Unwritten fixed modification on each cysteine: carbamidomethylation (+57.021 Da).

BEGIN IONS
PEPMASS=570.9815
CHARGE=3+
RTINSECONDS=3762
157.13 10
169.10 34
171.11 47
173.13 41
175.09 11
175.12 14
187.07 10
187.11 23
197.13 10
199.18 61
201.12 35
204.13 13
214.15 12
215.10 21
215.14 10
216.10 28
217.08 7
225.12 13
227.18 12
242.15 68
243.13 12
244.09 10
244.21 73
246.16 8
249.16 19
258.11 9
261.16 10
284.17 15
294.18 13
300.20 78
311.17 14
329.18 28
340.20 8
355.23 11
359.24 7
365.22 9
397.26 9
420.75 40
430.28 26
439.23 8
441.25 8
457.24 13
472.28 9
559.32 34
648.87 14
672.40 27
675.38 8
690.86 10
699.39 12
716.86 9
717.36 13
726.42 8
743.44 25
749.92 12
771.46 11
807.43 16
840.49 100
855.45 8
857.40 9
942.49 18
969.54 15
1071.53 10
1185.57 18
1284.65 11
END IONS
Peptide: LISIVNESEDTIIHK [very likely]
PTMs: none | Calculated monoisotopic mass: 1709.9200 Da | Matched intensity: 14% | Bonds covered: 9 of 14 | From protein: Uncharacterized protein (EHI_096670, C4LWH9) | Position in protein: 1848-1862 | Organism: Entamoeba histolytica | Measured neutral mass: 1709.923 Da | Stretches of unproven order: S3-I4, D10-I12, H14-K15
Annotation: {"199.18": "a2", "227.18": "b2", "284.17": "y2", "397.26": "y3", "690.86": "y12-NH3²⁺", "726.42": "y6", "855.45": "y7", "942.49": "y8", "1071.53": "y9", "1185.57": "y10", "1284.65": "y11"}
Apparently also in the isolation window: GIEPALEAIAR (2+), giving b2 171.11, y1 175.12, y2 246.16, y3 359.24, y4 430.28, y5 559.32, y6 672.40, y7 743.44, y8 840.49, y9 969.54

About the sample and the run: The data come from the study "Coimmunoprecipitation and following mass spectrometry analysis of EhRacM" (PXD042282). The sample originates from Entamoeba histolytica HM-1:IMSS. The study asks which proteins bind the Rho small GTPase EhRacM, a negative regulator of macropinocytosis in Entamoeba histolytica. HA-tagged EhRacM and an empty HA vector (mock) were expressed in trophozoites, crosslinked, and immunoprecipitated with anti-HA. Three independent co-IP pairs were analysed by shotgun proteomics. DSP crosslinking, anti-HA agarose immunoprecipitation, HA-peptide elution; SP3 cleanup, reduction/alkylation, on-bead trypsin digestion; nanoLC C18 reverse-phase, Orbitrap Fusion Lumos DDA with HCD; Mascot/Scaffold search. The sample: strain: HM-1:IMSS; material: trophozoites; genotype: HA-EhRacM overexpression; treatment: DSP crosslinking; medium: BIS medium; extract: anti-HA co-immunoprecipitation eluate. The digestion used trypsin. Tandem mass spectra were obtained on Orbitrap Fusion Lumos.